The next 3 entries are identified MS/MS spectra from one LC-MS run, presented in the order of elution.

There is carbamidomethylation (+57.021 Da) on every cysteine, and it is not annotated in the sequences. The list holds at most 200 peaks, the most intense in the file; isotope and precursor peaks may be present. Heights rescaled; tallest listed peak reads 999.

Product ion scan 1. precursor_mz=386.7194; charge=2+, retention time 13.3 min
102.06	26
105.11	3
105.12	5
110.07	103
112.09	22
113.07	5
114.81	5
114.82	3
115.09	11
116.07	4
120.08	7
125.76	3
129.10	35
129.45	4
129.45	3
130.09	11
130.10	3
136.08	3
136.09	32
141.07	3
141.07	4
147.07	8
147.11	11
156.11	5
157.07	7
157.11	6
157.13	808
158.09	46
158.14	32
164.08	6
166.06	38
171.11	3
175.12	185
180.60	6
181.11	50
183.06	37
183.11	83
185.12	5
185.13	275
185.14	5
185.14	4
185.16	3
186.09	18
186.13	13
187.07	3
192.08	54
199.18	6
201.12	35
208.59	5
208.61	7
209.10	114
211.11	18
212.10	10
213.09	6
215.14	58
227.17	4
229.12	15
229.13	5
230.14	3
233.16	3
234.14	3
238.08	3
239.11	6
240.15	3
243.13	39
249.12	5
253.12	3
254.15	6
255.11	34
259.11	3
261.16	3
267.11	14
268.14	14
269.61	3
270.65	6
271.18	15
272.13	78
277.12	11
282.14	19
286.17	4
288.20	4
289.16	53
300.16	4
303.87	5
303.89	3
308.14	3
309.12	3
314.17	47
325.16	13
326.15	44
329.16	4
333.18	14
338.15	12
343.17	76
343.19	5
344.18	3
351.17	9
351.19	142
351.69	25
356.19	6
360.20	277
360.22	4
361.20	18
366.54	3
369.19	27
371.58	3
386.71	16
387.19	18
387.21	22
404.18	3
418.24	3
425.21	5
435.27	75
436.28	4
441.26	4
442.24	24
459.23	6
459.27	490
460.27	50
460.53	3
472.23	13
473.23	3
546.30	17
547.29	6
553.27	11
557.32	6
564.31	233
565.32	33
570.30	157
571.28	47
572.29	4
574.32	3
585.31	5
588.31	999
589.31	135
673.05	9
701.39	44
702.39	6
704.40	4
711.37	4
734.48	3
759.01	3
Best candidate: ALEVANR, 99%
Chemical formula: C32H57N11O11; Bonds covered: 6 of 6
Fragment assignments: 102.06 is imm. E; 112.09 is imm. R-NH3; 157.11 is y1-H2O; 157.13 is a2; 158.09 is y1-NH3; 158.14 is a2 isotope; 171.11 is int. VA; 175.12 is y1; 185.13 is b2; 186.09 is int. AN; 201.12 is int. EV-CO; 211.11 is int. EV-H2O; 215.14 is int. LE-CO; 229.12 is int. EV; 230.14 is y4 2+; 243.13 is int. LE; 272.13 is y2-NH3; 282.14 is int. EVA-H2O; 286.17 is a3; 289.16 is y2; 300.16 is int. EVA; 314.17 is b3; 343.17 is y3-NH3; 344.18 is y3-NH3 isotope; 360.20 is y3; 361.20 is y3 isotope; 442.24 is y4-NH3; 459.27 is y4; 460.27 is y4 isotope; 570.30 is y5-H2O; 571.28 is y5-NH3; 572.29 is y5-NH3 isotope; 588.31 is y5; 589.31 is y5 isotope; 701.39 is y6

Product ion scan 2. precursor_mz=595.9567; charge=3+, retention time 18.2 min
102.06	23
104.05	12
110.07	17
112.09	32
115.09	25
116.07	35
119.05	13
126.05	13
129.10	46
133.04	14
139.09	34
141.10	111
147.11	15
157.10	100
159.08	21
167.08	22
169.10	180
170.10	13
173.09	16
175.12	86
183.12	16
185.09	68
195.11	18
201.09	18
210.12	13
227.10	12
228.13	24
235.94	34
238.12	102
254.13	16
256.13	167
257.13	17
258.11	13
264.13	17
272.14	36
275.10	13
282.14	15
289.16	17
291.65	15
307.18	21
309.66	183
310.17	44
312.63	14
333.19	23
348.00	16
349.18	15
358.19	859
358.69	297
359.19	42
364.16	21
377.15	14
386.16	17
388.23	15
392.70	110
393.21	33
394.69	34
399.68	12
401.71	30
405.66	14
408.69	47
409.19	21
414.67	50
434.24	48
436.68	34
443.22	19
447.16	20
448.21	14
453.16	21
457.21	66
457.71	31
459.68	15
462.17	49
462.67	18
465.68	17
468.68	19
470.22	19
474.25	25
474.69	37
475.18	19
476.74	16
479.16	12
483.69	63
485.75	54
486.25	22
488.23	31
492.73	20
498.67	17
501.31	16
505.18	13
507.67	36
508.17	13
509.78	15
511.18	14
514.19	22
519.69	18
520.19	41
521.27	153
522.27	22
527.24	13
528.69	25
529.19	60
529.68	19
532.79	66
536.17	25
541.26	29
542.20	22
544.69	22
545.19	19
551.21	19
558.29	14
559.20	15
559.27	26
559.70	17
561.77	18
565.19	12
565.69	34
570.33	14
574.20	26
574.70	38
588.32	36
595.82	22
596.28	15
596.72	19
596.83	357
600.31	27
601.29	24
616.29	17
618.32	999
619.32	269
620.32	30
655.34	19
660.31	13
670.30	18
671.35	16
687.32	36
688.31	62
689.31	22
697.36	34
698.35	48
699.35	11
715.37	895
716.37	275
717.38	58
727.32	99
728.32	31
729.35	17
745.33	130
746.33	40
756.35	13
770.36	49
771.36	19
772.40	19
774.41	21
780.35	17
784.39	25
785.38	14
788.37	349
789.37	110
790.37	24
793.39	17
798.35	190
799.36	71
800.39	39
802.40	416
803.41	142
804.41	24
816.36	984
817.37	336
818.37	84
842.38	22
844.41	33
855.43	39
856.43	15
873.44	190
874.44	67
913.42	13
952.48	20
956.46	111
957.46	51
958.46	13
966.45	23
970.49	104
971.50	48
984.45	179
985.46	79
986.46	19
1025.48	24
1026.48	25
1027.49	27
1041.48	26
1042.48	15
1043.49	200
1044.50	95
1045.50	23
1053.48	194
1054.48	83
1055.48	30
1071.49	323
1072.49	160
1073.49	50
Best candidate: EAMRAEGAPASPPSTGTR, 99%
Chemical formula: C72H120N24O27S; Bonds covered: 14 of 17
Fragment assignments: 102.06 is a1; 104.05 is imm. M; 112.09 is imm. R-NH3; 141.10 is int. AP-CO; 157.10 is int. SP-CO; 159.08 is int. AS; 167.08 is int. SP-H2O; 169.10 is int. AP; 170.10 is int. AP isotope; 173.09 is a2; 175.12 is y1; 185.09 is int. SP; 195.11 is int. PP; 201.09 is b2; 238.12 is int. PAS-H2O; 256.13 is int. PAS; 257.13 is int. PAS isotope; 258.11 is int. AEG; 264.13 is int. SPP-H2O; 282.14 is int. SPP; 309.66 is y6 2+; 310.17 is y6 2+ isotope; 333.19 is y3; 349.18 is y7-H2O 2+; 358.19 is y7 2+; 358.69 is y7 2+ isotope; 359.19 is y7 2+ 2nd isotope; 364.16 is b7-H2O 2+; 392.70 is y8-H2O 2+; 393.21 is y8-H2O 2+ isotope; 399.68 is b8-H2O 2+; 401.71 is y8 2+; 408.69 is b8 2+; 409.19 is b8 2+ isotope; 434.24 is y4; 448.21 is b9-H2O 2+; 457.21 is b9 2+; 457.71 is b9 2+ isotope; 470.22 is b4-H2O; 476.74 is y10-H2O 2+; 485.75 is y10 2+; 486.25 is y10 2+ isotope; 488.23 is b4; 492.73 is b10 2+; 521.27 is y5; 522.27 is y5 isotope; 527.24 is b11-H2O 2+; 541.26 is b5-H2O; 559.27 is b5; 600.31 is y6-H2O; 601.29 is y6-NH3; 618.32 is y6; 619.32 is y6 isotope; 620.32 is y6 2nd isotope; 660.31 is a6; 670.30 is b6-H2O; 688.31 is b6; 689.31 is b6 isotope; 697.36 is y7-H2O; 698.35 is y7-NH3; 699.35 is y7-NH3 isotope; 715.37 is y7; 716.37 is y7 isotope; 717.38 is y7 2nd isotope; 727.32 is b7-H2O; 728.32 is b7-H2O isotope; 745.33 is b7; 746.33 is b7 isotope; 784.39 is y8-H2O; 785.38 is y8-NH3; 788.37 is a8; 789.37 is a8 isotope; 790.37 is a8 2nd isotope; 793.39 is y16 2+; 798.35 is b8-H2O; 799.36 is b8-H2O isotope; 802.40 is y8; 803.41 is y8 isotope; 804.41 is y8 2nd isotope; 816.36 is b8; 817.37 is b8 isotope; 818.37 is b8 2nd isotope; 855.43 is y9-H2O; 856.43 is y9-H2O isotope; 873.44 is y9; 874.44 is y9 isotope; 913.42 is b9; 952.48 is y10-H2O; 956.46 is a10; 957.46 is a10 isotope; 958.46 is a10 2nd isotope; 966.45 is b10-H2O; 970.49 is y10; 971.50 is y10 isotope; 984.45 is b10; 985.46 is b10 isotope; 986.46 is b10 2nd isotope; 1043.49 is a11; 1044.50 is a11 isotope; 1045.50 is a11 2nd isotope; 1053.48 is b11-H2O; 1054.48 is b11-H2O isotope; 1055.48 is b11-H2O 2nd isotope; 1071.49 is b11; 1072.49 is b11 isotope; 1073.49 is b11 2nd isotope

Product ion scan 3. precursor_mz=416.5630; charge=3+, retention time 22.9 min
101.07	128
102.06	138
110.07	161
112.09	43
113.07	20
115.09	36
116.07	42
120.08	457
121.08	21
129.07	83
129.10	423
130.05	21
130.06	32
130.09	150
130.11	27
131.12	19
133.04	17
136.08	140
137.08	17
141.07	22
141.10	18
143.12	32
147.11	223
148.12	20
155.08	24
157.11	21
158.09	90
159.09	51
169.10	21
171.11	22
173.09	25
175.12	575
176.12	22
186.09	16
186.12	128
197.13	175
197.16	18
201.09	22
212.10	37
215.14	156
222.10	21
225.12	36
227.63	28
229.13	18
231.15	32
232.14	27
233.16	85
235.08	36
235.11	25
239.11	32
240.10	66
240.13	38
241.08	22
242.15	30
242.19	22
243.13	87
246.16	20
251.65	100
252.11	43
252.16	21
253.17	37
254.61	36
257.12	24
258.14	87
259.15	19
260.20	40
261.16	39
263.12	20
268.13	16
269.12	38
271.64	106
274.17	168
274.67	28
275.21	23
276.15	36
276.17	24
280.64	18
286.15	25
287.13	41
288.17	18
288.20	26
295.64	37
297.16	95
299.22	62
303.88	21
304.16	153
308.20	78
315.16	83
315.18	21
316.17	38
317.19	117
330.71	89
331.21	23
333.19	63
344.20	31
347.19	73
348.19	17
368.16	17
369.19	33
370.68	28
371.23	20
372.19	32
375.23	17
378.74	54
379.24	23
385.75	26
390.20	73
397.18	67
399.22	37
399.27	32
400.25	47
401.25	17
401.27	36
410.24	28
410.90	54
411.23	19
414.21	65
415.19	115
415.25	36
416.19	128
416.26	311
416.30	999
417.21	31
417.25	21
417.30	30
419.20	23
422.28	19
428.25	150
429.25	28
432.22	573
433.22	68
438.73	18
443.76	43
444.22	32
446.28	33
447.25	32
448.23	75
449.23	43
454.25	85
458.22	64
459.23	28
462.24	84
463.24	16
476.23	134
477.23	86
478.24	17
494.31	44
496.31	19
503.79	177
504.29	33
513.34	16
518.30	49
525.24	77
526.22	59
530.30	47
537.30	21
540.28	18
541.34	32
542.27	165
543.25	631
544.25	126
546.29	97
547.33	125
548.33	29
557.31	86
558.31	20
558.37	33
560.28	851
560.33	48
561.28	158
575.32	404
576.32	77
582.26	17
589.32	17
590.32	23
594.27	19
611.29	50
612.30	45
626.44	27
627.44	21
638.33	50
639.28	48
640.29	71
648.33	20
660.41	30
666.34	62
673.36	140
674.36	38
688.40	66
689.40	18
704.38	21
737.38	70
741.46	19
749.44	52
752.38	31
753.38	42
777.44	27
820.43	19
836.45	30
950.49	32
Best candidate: GKELFIQQER, 99%
Chemical formula: C55H90N16O17; Bonds covered: 8 of 9
Fragment assignments: 101.07 is imm. Q; 102.06 is imm. E; 112.09 is imm. R-NH3; 120.08 is imm. F; 121.08 is imm. F isotope; 157.11 is y1-H2O; 158.09 is y1-NH3; 169.10 is b2-NH3; 175.12 is y1; 176.12 is y1 isotope; 186.12 is b2; 215.14 is int. EL-CO; 225.12 is int. EL-H2O; 229.13 is int. QQ-CO; 233.16 is int. LF-CO; 240.13 is int. KE-H2O; 242.15 is int. IQ; 243.13 is int. EL; 257.12 is int. QQ; 258.14 is int. KE; 259.15 is int. KE isotope; 261.16 is int. LF; 271.64 is y4-H2O 2+; 280.64 is y4 2+; 286.15 is y2-H2O; 287.13 is y2-NH3; 297.16 is b3-H2O; 304.16 is y2; 315.16 is b3; 316.17 is b3 isotope; 371.23 is int. KEL; 372.19 is int. ELF-H2O; 390.20 is int. ELF; 400.25 is a4; 410.24 is b4-H2O; 414.21 is y3-H2O; 428.25 is b4; 429.25 is b4 isotope; 432.22 is y3; 433.22 is y3 isotope; 518.30 is int. KELF; 542.27 is y4-H2O; 543.25 is y4-NH3; 544.25 is y4-NH3 isotope; 547.33 is a5; 548.33 is a5 isotope; 557.31 is b5-H2O; 558.31 is b5-H2O isotope; 560.28 is y4; 561.28 is y4 isotope; 575.32 is b5; 576.32 is b5 isotope; 660.41 is a6; 673.36 is y5; 674.36 is y5 isotope; 688.40 is b6; 689.40 is b6 isotope; 820.43 is y6

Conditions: The sample analysed here came from Homo sapiens. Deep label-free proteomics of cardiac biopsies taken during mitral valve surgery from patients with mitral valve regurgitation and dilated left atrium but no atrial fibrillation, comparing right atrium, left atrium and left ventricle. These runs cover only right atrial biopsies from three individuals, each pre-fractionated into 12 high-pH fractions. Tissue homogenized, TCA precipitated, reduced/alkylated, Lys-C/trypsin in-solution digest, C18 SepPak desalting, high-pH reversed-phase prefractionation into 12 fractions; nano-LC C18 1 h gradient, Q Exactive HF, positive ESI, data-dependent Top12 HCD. The sample: material: right atrium biopsy; clinical group: mitral valve regurgitation; fraction: 4. The peptides result from digestion with trypsin. Fragmentation technique: HCD.